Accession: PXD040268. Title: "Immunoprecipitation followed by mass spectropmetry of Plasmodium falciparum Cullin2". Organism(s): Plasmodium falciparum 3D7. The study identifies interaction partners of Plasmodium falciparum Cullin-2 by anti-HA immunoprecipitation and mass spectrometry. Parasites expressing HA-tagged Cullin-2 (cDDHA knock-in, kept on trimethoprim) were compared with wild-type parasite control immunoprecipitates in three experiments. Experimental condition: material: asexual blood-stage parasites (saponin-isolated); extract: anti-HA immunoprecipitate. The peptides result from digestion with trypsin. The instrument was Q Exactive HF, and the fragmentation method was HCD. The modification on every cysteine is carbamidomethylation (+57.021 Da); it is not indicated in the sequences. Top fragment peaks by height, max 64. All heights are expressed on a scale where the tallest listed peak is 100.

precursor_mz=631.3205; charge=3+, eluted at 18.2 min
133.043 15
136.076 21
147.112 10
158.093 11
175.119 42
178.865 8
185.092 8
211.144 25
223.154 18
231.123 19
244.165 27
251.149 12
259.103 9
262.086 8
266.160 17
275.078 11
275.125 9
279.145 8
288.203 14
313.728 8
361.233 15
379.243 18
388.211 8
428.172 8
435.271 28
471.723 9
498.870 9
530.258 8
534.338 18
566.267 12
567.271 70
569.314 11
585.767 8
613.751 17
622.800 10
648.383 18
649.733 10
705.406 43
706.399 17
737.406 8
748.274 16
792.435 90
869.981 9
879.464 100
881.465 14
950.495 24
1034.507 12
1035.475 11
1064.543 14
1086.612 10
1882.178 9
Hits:
1) KHISTTCNASSGNVFLR, almost certain
Modified residues: only the fixed ones
Formula: C79H130N26O26S
Monoisotopic mass: 1890.9370 Da
Explained intensity: 58%
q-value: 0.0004
Source protein: Parasitophorous vacuolar protein 1 (PF3D7_1129100, Q8II72)
Organism: Plasmodium falciparum
Order not shown by the fragments: K1-H2, S4-C7
Annotation: 133.043 imm(C(cam)), 158.093 y1-NH3, 175.119 y1, 223.154 int. HI-CO, 251.149 int. HI, 259.103 int. SGN, 262.086 int. TC, 266.160 b2, 275.078 int. CN, 288.203 y2, 361.233 b3-H2O, 379.243 b3, 388.211 y7-NH3++, 435.271 y3, 471.723 b8++, 534.338 y4, 585.767 b11-NH3++, 648.383 y5, 705.406 y6, 792.435 y7, 879.464 y8, 950.495 y9, 1064.543 y10